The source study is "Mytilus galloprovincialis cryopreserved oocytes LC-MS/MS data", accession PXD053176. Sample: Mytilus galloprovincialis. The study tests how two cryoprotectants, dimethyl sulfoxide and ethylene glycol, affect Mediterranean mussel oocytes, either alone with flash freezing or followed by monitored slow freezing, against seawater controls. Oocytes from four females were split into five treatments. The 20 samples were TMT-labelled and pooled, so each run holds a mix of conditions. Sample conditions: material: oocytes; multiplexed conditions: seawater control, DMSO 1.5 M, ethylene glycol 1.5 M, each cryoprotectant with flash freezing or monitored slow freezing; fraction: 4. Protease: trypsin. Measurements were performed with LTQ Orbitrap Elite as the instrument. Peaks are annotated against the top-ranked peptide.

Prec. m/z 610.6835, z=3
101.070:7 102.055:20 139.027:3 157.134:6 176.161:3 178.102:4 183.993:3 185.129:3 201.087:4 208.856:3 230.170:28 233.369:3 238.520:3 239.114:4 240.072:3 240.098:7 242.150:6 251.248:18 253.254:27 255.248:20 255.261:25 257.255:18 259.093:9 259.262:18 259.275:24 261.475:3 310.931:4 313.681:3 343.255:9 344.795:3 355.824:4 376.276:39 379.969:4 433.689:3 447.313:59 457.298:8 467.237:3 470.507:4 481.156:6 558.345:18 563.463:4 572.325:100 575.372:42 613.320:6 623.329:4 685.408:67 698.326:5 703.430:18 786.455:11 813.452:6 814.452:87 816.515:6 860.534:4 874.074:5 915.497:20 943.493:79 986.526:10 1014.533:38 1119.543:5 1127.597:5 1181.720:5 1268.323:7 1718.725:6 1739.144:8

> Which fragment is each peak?
* 376.276 = y1 +K(tmt)
* 447.313 = y2 +A
* 575.372 = y3 +Q
* 703.430 = y4 +Q
* 816.515 = y5 +L
* 343.255 = b1 +(tmt)-L
* 457.298 = b2 +N
* 572.325 = b3 +D
* 685.408 = b4 +L
* 814.452 = b5 +E
* 943.493 = b6 +E
* 1014.533 = b7 +A
* 558.345 = y3-NH3
* 786.455 = a5
* 915.497 = a6
* 157.134 = internal-AL-CO
* 185.129 = internal-AL
* 201.087 = internal-EA
* 242.150 = internal-LQ
* 259.093 = internal-EE
* 101.070 = imm(Q)
* 102.055 = imm(E)
* 230.170 = tag ion

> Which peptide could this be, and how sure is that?
(tmt)-LNDLEEALQQAK(tmt), probability 0.99

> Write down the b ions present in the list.
b1, b2, b3, b4, b5, b6 and b7.

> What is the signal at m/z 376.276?
m/z 376.276 is y1: the last residue (K), charge 1+.